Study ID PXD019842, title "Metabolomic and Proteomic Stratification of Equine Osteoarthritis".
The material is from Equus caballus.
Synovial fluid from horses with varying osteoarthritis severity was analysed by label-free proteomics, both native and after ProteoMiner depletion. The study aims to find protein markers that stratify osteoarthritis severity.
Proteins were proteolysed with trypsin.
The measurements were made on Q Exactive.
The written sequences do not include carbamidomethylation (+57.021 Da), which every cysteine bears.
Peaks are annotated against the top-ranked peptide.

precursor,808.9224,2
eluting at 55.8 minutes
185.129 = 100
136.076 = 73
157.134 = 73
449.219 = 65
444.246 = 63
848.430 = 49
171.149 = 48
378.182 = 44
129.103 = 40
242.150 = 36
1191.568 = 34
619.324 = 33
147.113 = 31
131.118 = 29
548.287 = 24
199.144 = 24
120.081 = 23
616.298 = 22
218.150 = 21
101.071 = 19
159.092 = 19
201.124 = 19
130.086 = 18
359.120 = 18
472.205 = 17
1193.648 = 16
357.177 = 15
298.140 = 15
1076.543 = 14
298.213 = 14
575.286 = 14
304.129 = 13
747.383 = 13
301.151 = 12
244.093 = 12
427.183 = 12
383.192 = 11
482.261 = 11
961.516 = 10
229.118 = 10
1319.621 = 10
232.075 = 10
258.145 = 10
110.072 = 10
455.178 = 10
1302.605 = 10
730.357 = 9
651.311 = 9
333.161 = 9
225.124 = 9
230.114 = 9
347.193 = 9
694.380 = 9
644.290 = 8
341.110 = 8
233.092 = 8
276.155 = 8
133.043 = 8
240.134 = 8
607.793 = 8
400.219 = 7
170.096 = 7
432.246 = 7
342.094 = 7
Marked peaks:
- b2, 185.129
- a2, 157.134
- y4, 449.219
- y8, 848.430
- y3, 378.182
- y1-H2O, 129.103
- int LQ, 242.150
- y11, 1191.568
- y6, 619.324
- y1, 147.113
- y5, 548.287
- y2, 218.150
- imm(Q), 101.071
- y2-NH3, 201.124
- y1-NH3, 130.086
- int QDD, 359.120
- int LQDD, 472.205
- int LQD, 357.177
- y10, 1076.543
- b3, 298.213
- y7, 747.383
- int TQA, 301.151
- int QD, 244.093
- y9, 961.516
- int DI, 229.118
- y12, 1319.621
- int AC, 232.075
- y12-NH3, 1302.605
- y7-NH3, 730.357
- y12-H2O++, 651.311
- int TQ, 230.114
- imm(C(cam)), 133.043
- int TQAV, 400.219
Interpretation: ALLQDDITQAVACAK
P(correct): 99%
Formula: C68H117N19O24S | Monoisotopic mass: 1615.8240 Da | Precursor mass error: +3.9 ppm | Explained intensity: 61% | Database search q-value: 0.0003 | Termini: one end was not made by the enzyme